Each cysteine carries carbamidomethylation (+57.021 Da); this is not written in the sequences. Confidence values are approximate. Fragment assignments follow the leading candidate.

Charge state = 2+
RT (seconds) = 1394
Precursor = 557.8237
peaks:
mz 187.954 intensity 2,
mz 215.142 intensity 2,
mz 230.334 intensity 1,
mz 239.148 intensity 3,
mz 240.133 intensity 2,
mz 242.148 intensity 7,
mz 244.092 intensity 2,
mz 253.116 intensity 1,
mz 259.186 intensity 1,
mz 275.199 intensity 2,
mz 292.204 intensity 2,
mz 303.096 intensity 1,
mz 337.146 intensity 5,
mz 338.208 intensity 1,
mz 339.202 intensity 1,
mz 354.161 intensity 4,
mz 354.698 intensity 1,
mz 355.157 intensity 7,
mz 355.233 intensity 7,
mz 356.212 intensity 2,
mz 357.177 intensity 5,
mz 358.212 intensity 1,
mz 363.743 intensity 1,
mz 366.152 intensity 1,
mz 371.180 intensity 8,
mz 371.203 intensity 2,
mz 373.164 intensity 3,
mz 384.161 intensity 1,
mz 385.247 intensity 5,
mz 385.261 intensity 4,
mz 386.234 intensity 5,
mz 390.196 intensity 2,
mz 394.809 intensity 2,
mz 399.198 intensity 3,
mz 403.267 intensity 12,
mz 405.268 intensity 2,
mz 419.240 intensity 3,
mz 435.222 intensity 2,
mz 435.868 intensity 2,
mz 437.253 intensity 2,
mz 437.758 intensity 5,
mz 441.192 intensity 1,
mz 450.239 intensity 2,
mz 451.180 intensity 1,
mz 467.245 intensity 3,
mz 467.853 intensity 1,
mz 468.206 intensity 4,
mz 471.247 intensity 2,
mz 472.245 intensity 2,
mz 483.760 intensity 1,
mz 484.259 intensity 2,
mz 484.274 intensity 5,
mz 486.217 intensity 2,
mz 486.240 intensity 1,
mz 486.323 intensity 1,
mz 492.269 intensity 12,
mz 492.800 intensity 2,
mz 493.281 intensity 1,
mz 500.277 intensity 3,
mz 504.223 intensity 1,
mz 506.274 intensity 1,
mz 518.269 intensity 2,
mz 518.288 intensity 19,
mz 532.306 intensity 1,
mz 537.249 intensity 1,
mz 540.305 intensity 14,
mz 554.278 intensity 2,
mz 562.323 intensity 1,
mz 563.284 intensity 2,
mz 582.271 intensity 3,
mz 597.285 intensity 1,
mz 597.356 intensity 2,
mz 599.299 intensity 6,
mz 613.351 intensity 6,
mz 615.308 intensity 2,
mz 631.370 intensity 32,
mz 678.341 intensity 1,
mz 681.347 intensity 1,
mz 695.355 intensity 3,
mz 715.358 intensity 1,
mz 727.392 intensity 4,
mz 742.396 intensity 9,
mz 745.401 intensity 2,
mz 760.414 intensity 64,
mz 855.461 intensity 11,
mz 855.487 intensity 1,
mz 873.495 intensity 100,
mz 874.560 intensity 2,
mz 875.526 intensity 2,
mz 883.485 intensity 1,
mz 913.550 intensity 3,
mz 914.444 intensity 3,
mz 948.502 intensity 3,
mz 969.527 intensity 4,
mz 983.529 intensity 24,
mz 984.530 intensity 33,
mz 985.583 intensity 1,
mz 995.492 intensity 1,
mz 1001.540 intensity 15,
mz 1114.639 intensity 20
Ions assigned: 242.148 is b2, 244.092 is DQ internal, 338.208 is b3-NH3, 355.233 is b3, 356.212 is LEI internal, 386.234 is y3-NH3, 403.267 is y3, 437.253 is y7++, 467.245 is b4-NH3, 484.274 is b4, 486.217 is EIDQ internal, 492.269 is y8-H2O++, 500.277 is y4-H2O, 518.288 is y4, 597.356 is b5, 631.370 is y5, 695.355 is b6-NH3, 742.396 is y6-H2O, 760.414 is y6, 855.487 is y7-H2O, 873.495 is y7, 984.530 is y8-NH3, 1114.639 is precursor
Proposed peptide: LQLEIDQKK (secure)
Cleavages seen: 5 of 8 | Neutral mass: 1113.633 Da

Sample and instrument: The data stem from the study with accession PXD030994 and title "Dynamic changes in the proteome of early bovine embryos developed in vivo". Organism of origin: Bos taurus. Sample details: strain: Holstein (donor dams); material: pooled embryos; setting: developed in vivo; time: blastocyst. Enzyme used for proteolysis: trypsin. Which instrument? timsTOF Pro.